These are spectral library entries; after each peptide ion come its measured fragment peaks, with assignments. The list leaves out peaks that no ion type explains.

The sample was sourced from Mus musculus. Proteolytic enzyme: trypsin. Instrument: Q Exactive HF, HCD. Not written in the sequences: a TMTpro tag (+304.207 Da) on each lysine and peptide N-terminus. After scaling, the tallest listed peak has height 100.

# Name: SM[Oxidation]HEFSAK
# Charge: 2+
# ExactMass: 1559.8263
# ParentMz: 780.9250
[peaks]
{748.926, 100} (prec-CH4SO++)
{741.390, 39} (b4-CH4SO)
{756.462, 34} (y4)
{609.393, 29} (y3)
{451.322, 28} (y1)
{392.249, 25} (b1)
{1022.565, 20} (y6)
{612.346, 19} (b3-CH4SO)
{522.360, 18} (y2)
{888.458, 17} (b5-CH4SO)
{885.506, 16} (y5)
{475.286, 15} (b2-CH4SO)
{1046.528, 14} (b7-CH4SO)
{305.215, 14} (tag ion)
{975.493, 12} (b6-CH4SO)
{805.387, 12} (b4)
{1105.600, 8} (y7-CH4SO)
{364.254, 8} (a1)
{676.347, 7} (b3)
{539.286, 7} (b2)
{648.349, 5} (a3)
{924.462, 3} (a5)
{952.460, 3} (b5)
{867.494, 2} (y5-H2O)
{771.919, 2} (prec-H2O++)
{110.072, 2} (imm. H)
{1039.495, 2} (b6)
Confidence: 99%

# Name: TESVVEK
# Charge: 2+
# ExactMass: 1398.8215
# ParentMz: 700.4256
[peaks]
{451.322, 100} (y1)
{721.410, 89} (b4)
{305.216, 67} (tag ion)
{622.341, 53} (b3)
{820.479, 32} (b5)
{949.526, 28} (b6)
{679.436, 25} (y3)
{865.535, 25} (y5)
{406.265, 21} (b1)
{535.308, 21} (b2)
{580.366, 20} (y2)
Confidence: 99%

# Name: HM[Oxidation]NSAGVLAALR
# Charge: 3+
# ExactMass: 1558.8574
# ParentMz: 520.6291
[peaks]
{699.454, 100} (y7)
{442.274, 96} (b1)
{110.072, 61} (imm. H)
{543.363, 52} (y5)
{221.641, 51} (b1++)
{175.120, 46} (y1)
{770.491, 40} (y8)
{430.278, 32} (y4)
{857.522, 31} (y9)
{414.279, 31} (a1)
{295.158, 31} (b2++)
{971.565, 25} (y10)
{352.180, 24} (b3++)
{305.215, 23} (tag ion)
{642.431, 19} (y6)
{459.727, 19} (b6++)
{386.691, 18} (b4-H2O++)
{525.312, 13} (b2-CH4SO)
{359.241, 13} (y3)
{395.697, 12} (b4++)
{157.134, 12} (internal-LA-CO)
{256.166, 11} (internal-LAA)
{342.215, 10} (y3-NH3)
{158.093, 10} (y1-NH3)
{271.177, 9} (y2-NH3)
{1054.601, 8} (y11-CH4SO)
{270.182, 8} (internal-GVL)
{262.086, 7} (internal-M[Oxidation]N)
{589.311, 7} (b2)
{422.211, 5} (b5-H2O++)
{451.213, 4} (b6-NH3++)
{185.129, 4} (internal-LA)
Confidence: 99%